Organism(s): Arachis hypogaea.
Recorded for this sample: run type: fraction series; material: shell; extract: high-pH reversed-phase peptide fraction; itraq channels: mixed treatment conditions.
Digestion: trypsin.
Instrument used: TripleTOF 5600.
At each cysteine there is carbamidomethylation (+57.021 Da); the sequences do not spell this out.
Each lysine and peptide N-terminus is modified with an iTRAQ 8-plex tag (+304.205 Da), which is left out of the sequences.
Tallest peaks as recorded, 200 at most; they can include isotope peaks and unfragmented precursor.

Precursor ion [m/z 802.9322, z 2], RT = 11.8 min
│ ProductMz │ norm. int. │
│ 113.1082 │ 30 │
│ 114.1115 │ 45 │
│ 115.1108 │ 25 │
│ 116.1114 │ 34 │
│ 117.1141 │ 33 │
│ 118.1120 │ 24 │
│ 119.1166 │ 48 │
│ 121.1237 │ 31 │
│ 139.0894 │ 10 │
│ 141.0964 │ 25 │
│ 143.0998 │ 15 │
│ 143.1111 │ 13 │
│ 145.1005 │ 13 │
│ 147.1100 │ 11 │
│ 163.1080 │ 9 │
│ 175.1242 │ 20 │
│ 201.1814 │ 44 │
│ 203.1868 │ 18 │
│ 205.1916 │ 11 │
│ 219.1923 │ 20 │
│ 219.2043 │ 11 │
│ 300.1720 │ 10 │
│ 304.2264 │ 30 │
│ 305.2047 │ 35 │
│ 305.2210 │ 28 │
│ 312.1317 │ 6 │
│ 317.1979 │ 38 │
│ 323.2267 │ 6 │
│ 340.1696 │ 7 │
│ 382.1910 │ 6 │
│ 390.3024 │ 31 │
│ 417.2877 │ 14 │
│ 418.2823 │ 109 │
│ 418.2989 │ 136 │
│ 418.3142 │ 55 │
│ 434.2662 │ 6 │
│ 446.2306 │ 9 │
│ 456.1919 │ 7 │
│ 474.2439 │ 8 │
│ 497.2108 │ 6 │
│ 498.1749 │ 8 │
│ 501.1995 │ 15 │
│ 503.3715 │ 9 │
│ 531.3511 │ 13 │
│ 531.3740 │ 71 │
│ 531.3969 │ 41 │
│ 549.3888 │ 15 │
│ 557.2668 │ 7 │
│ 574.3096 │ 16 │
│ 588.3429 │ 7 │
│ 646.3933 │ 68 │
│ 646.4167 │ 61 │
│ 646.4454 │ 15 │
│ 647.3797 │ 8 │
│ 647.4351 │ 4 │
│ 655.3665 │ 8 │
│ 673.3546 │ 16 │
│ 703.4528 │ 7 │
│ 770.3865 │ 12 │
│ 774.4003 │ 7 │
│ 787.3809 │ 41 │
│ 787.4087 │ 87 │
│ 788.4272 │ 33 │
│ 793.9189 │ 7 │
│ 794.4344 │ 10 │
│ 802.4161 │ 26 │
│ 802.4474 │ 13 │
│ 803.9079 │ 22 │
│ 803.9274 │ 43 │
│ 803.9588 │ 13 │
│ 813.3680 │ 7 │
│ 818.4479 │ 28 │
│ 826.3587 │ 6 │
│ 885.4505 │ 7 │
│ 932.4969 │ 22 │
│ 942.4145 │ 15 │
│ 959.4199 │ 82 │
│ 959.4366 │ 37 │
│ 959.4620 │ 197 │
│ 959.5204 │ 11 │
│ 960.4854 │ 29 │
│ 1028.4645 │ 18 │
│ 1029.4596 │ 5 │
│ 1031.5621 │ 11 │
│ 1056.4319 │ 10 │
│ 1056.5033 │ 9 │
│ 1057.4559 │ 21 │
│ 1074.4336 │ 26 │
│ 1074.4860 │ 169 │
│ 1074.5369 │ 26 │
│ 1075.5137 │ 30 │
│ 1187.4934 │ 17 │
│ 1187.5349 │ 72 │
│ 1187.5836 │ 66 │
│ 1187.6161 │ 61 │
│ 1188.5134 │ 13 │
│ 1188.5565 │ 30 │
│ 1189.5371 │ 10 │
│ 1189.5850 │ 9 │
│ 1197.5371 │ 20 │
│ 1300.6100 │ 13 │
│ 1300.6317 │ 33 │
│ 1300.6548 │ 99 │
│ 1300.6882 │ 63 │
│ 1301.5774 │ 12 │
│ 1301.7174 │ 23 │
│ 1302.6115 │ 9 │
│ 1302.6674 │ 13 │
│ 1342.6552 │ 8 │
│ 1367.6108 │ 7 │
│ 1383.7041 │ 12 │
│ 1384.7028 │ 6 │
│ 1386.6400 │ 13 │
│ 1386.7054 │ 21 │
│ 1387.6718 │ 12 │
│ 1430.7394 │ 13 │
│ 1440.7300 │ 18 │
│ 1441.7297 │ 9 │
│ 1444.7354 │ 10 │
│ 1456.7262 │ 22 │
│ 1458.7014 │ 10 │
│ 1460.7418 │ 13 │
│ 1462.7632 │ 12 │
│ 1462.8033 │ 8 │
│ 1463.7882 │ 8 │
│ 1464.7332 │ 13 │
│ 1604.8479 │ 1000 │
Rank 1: IIN[+0.9840]GDNVQEAAR [0.99]
Mods: deamidation on N3 | Formula: C60[13C]7H113N20[15N]O24 | Error: +1.6 ppm | Intensity explained: 30% | Cleavages seen: 9 of 11
Peak annotations: 959.4620: y9, 1074.4860: y10, 418.2989: b1, 787.4087: y7, 531.3740: b2, 1187.5836: y11, 646.4167: b3, 119.1166: tag reporter, 114.1115: tag reporter, 317.1979: y3, 116.1114: tag reporter, 117.1141: tag reporter, 390.3024: a1, 113.1082: tag reporter, 818.4479: b5, 115.1108: tag reporter, 118.1120: tag reporter, 932.4969: b6, 1057.4559: y10-NH3, 673.3546: y6, 942.4145: y9-NH3, 1430.7394: b11, 770.3865: y7-NH3, 1031.5621: b7, 300.1720: y3-NH3, 794.4344: precursor-NH3^2+, 446.2306: y4, 655.3665: y6-H2O, 793.9189: precursor-H2O^2+, 557.2668: y5-NH3